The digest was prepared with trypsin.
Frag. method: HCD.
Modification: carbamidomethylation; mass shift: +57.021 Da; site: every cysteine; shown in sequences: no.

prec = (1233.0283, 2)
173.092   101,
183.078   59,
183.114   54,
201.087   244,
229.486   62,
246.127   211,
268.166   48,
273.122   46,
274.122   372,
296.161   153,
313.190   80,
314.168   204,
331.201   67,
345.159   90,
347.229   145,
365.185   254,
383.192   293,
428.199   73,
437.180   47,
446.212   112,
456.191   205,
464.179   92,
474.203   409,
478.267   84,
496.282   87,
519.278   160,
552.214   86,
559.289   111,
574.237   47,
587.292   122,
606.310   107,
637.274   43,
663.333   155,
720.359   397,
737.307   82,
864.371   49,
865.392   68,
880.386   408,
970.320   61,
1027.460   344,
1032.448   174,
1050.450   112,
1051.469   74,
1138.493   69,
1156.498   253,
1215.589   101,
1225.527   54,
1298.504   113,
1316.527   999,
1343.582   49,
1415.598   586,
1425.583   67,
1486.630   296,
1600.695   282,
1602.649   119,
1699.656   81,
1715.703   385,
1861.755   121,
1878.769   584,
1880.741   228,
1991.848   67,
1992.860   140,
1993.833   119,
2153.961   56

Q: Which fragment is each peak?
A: 347.229 is y(3); 519.278 is y(5); 606.310 is y(6); 663.333 is y(7); 720.359 is y(8); 880.386 is y(9); 1027.460 is y(10); 1156.498 is y(11); 1316.527 is y(12); 1415.598 is y(13); 1486.630 is y(14); 1715.703 is y(16); 1878.769 is y(17); 1991.848 is y(18); 201.087 is b(2); 314.168 is b(3); 474.203 is b(4); 587.292 is b(5); 1050.450 is b(9); 1138.493 is y(11)-H2O; 1298.504 is y(12)-H2O; 1861.755 is y(17)-NH3; 183.078 is b(2)-H2O; 296.161 is b(3)-H2O; 456.191 is b(4)-H2O; 1032.448 is b(9)-H2O; 173.092 is a(2); 559.289 is a(5); 246.127 is internal LC-CO; 274.122 is internal LC; 345.159 is internal ALC; 464.179 is internal YDNA; 552.214 is internal CIYD; 1992.860 is y(18) 13C

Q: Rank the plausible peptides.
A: EALCIYDNAVCEFCGGSGDSLK (confidence 0.99)

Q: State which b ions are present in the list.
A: b2, b3, b4, b5 and b9.